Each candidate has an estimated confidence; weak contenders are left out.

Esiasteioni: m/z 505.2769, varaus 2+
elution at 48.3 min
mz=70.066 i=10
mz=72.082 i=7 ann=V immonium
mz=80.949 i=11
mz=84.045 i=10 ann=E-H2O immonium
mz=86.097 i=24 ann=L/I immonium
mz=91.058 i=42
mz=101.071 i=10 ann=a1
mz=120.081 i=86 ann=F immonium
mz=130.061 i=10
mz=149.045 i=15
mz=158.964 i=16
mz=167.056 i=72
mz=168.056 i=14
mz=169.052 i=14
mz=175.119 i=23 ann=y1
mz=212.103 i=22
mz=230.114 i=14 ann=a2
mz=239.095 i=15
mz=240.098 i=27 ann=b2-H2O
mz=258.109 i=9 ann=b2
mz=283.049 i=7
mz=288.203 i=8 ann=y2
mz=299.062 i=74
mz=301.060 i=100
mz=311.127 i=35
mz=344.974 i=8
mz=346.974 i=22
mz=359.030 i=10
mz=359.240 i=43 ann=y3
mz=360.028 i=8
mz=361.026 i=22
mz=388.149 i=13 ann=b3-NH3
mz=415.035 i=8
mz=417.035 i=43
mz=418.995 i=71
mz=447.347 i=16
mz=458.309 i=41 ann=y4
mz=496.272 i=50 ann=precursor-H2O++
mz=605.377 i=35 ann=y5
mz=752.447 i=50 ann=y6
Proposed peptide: QEFFVALR, 0.99
Chemical formula: C48H72N12O12
Precursor mass error: -0.0 ppm
Intensity explained: 40%
Source protein: Epidermal growth factor receptor substrate 15 (EPS15, P42566)
Protein's organism: Homo sapiens

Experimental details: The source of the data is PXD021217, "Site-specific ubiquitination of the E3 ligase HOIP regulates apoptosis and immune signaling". This one is from Homo sapiens. The sample: strain: HEK293T; material: cells; extract: GST-linear TUBE pulldown, in-gel tryptic digest. Protease: trypsin. Instrument: Q Exactive, HCD.